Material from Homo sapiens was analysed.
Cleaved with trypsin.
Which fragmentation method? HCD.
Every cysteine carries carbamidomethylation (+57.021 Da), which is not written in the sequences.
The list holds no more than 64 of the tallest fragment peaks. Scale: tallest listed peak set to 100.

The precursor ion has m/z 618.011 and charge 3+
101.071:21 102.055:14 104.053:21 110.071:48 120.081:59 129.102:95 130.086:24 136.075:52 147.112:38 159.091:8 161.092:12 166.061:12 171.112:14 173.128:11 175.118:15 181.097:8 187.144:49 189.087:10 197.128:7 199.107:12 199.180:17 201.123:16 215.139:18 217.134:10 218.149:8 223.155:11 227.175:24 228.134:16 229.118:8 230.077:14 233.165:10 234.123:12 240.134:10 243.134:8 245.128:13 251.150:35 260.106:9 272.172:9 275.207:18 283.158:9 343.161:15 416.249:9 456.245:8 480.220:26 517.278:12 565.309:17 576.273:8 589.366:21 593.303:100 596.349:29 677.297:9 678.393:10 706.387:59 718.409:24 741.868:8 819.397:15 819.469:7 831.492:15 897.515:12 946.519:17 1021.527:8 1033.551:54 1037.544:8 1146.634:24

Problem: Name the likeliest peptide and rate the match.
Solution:
  LHDNLIISDLENTVKK, probability 99%

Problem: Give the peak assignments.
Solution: 102.055 [imm(E)], 110.071 [imm(H)], 129.102 [y1-H2O], 130.086 [y1-NH3], 147.112 [y1], 173.128 [IS-CO internal], 199.180 [LI-CO internal], 201.123 [IS internal], 215.139 [LE-CO internal], 223.155 [a2], 227.175 [LI internal], 228.134 [NL internal], 229.118 [DL internal], 230.077 [DN internal], 243.134 [LE internal], 251.150 [b2], 275.207 [y2], 343.161 [DNL internal], 416.249 [y7++], 456.245 [DNLI internal], 480.220 [b4], 517.278 [y9++], 565.309 [y10-NH3++], 576.273 [b5-NH3], 589.366 [y5], 593.303 [b5], 678.393 [y12-NH3++], 706.387 [b6], 718.409 [y6], 819.469 [b7], 831.492 [y7], 946.519 [y8], 1021.527 [b9], 1033.551 [y9], 1146.634 [y10]

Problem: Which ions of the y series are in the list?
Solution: y1, y2, y5, y6, y7, y8, y9 and y10.

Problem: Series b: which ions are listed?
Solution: b2, b4, b5, b6, b7 and b9.

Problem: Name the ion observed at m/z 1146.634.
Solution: For m/z 1146.634, the assignment is y10: the last 10 residues (ISDLENTVKK), charge 1+.